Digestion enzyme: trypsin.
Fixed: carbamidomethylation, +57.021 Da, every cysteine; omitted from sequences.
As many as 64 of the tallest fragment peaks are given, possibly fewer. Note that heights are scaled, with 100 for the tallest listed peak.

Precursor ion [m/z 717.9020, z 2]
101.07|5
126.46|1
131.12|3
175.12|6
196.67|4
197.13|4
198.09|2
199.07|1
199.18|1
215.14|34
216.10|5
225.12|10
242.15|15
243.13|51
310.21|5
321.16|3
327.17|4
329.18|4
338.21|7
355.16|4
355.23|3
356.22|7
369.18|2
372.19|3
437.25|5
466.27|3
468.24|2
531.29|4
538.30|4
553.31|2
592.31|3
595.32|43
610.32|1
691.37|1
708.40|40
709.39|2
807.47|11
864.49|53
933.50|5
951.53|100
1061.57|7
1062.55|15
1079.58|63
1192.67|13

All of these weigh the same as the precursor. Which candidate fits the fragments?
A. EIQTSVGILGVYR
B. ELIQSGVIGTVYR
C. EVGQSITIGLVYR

Answer: B (ELIQSGVIGTVYR). Matching b and y ions: 4 for A, 12 for B and 2 for C.

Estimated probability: 99%
Fragment matches: 101.07 is immonium Q, 175.12 is y_1+, 198.09 is int. QS-H2O, 215.14 is a_2+, 216.10 is int. QS, 225.12 is b_2-H2O+, 242.15 is int. IQ, 243.13 is b_2+, 321.16 is y_2-NH3+, 329.18 is int. IQS, 338.21 is b_3-H2O+, 355.23 is int. LIQ, 356.22 is b_3+, 372.19 is int. QSGV, 437.25 is y_3+, 466.27 is b_4-H2O+, 531.29 is y_10-H2O++, 538.30 is y_4+, 595.32 is y_5+, 610.32 is b_6-H2O+, 691.37 is y_6-NH3+, 708.40 is y_6+, 709.39 is prec-NH3++, 807.47 is y_7+, 864.49 is y_8+, 951.53 is y_9+, 1061.57 is y_10-H2O+, 1062.55 is y_10-NH3+, 1079.58 is y_10+, 1192.67 is y_11+